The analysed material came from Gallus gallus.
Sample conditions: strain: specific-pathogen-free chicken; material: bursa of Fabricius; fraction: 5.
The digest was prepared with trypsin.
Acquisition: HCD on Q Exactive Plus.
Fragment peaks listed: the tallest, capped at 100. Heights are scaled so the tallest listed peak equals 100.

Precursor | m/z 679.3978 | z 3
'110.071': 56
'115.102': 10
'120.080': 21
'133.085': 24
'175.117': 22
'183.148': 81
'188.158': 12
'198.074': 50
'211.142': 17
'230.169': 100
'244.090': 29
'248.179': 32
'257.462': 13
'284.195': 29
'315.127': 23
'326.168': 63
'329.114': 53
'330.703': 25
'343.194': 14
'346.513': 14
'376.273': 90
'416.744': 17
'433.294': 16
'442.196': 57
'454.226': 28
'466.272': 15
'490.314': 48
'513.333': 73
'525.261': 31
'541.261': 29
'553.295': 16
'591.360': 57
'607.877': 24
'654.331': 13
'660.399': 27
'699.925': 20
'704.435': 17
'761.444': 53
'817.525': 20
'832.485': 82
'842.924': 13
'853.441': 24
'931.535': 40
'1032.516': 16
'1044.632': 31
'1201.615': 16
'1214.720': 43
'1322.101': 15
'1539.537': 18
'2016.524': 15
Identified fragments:
* 110.07 = Imm-H
* 120.08 = Imm-F
* 230.17 = cleaved tag
* 284.20 = internal IGL
* 315.13 = internal DQA
* 326.17 = internal PLD
* 330.70 = y3++
* 376.27 = y1
* 416.74 = y5++
* 454.23 = internal PLDQ
* 466.27 = y6++
* 513.33 = y2
* 525.26 = internal PLDQA
* 607.88 = y9++
* 660.40 = y3
* 699.93 = y11++
* 761.44 = y4
* 832.49 = y5
* 1044.63 = y7
Candidate sequences:
1. [Acetyl]-AAPLDQAIGLLVATFHK[TMT6plex], secure
Mods: acetylation on the N-terminus and a TMT 6/10/11-plex tag on K17
Elemental formula: C92[13C]4H155N22[15N]O25
Error: +2.3 ppm
Bond coverage: 9 of 16
Organism: Gallus gallus
Neutral mass: 2035.172 Da